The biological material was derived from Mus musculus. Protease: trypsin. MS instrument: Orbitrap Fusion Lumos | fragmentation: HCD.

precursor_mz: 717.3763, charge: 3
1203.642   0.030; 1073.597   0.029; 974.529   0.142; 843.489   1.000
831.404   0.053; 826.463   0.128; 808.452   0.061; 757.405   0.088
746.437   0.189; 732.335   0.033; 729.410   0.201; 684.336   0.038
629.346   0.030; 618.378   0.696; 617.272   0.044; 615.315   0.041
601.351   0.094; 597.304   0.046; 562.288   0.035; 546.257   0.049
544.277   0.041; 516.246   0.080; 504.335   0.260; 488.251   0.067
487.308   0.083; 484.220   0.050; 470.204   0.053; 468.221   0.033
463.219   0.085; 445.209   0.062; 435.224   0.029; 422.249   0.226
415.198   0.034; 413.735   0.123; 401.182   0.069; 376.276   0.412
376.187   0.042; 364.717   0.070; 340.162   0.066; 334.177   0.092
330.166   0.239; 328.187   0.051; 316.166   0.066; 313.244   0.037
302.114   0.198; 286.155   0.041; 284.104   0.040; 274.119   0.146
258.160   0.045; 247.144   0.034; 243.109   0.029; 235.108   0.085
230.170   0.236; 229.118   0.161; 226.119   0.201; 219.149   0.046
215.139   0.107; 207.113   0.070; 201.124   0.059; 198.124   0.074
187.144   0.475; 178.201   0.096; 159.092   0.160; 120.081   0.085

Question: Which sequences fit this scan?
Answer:
1. TIDWVSFVEVMPQNQK(+229.16), 99%

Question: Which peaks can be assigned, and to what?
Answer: 120.08: imm F, 159.09: imm W, 187.14: a2, 198.12: internal-PQ-CO, 201.12: internal-ID-CO, 207.11: internal-SF-CO, 215.14: b2, 219.15: internal-FV-CO, 226.12: internal-PQ, 229.12: internal-ID, 230.17: tag ion, 235.11: internal-SF, 243.11: internal-QN, 247.14: internal-FV, 258.16: internal-WV-CO, 274.12: internal-DW-CO, 286.16: internal-WV, 302.11: internal-DW, 316.17: internal-VSF-H2O, 328.19: internal-VEV, 330.17: b3, 334.18: internal-VSF, 340.16: internal-PQN, 376.19: internal-FVE, 376.28: y1, 401.18: internal-DWV, 413.74: y5-NH3²⁺, 415.20: internal-IDW, 422.25: y5²⁺, 463.22: internal-SFVE, 468.22: internal-PQNQ, 487.31: y2-NH3, 488.25: a4, 504.34: y2, 516.25: b4, 597.30: b5-H2O, 601.35: y3-NH3, 615.32: b5, 618.38: y3, 684.34: b6-H2O, 729.41: y4-NH3, 746.44: y4, 826.46: y5-NH3, 831.40: b7-H2O, 843.49: y5, 974.53: y6, 1073.60: y7

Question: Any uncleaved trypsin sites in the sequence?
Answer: There are none.

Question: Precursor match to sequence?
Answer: Computed m/z 717.3766, giving -0.5 ppm error.

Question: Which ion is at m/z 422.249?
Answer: The ion observed at m/z 422.249 is y5²⁺. It represents the last 5 residues (PQNQK), charge 2+.